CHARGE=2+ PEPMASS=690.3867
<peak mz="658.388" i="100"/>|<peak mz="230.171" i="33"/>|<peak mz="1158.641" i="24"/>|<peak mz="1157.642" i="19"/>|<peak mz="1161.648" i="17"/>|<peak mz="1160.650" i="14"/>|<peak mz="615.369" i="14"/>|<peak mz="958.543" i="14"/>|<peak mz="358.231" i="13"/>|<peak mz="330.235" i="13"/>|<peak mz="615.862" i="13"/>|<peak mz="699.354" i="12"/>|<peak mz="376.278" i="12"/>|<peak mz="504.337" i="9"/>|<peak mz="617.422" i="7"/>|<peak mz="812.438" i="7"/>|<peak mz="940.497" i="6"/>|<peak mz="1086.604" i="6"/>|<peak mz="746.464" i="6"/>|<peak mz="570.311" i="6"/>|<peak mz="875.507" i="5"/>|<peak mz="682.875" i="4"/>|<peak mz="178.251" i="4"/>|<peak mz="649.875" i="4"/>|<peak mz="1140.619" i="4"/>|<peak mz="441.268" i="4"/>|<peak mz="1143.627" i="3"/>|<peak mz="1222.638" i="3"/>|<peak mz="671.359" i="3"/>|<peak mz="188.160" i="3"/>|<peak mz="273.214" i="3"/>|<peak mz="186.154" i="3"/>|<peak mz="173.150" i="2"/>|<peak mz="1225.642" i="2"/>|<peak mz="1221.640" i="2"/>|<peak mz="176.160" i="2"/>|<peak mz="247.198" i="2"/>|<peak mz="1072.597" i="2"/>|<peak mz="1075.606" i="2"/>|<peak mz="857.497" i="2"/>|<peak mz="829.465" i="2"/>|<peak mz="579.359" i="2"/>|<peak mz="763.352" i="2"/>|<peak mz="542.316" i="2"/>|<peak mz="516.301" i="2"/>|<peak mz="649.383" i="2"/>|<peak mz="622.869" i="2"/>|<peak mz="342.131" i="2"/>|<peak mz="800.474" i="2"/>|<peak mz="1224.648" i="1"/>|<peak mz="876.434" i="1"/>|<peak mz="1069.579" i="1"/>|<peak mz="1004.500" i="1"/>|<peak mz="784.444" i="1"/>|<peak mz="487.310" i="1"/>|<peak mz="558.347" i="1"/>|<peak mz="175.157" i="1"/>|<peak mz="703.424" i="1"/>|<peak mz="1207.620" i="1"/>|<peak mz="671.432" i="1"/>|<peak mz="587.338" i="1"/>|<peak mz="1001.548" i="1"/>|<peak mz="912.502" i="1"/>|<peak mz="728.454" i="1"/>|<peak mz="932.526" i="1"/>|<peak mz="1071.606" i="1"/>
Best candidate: [TMT6plex]-QM[Oxidation]EELQK[TMT6plex] 0.99
Modified residues: a TMT 6/10/11-plex tag on the N-terminus, oxidation on M2 and a TMT 6/10/11-plex tag on K7
Elemental formula: C53[13C]8H104N12[15N]2O19S
Calculated mass: 1378.7532 Da
Backbone bonds with an ion: 6 of 6
Source protein: Transcriptional regulator, MerR family (Dhaf_3923, B8FSF0)
Neutral mass: 1378.759 Da
Order not shown by the fragments: none
Annotated peaks:
658.388	parent-64^2
230.171	cleaved tag
958.543	y6-64
358.231	b1
330.235	a1
699.354	b4-64
376.278	y1
504.337	y2
617.422	y3
812.438	b5-64
940.497	b6-64
746.464	y4
570.311	b3-64
875.507	y5
441.268	b2-64
857.497	y5-18
763.352	b4
876.434	b5
1004.500	b6
487.310	y2-17
728.454	y4-18

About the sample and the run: This one is from Desulfitobacterium hafniense DCB-2. Experimental condition: strain: DCB-2; material: cells; extract: OFF-Gel peptide fraction; fraction: 02. Peptides were generated by digestion with trypsin. Spectra were acquired by HCD fragmentation; the instrument was Orbitrap Fusion Lumos.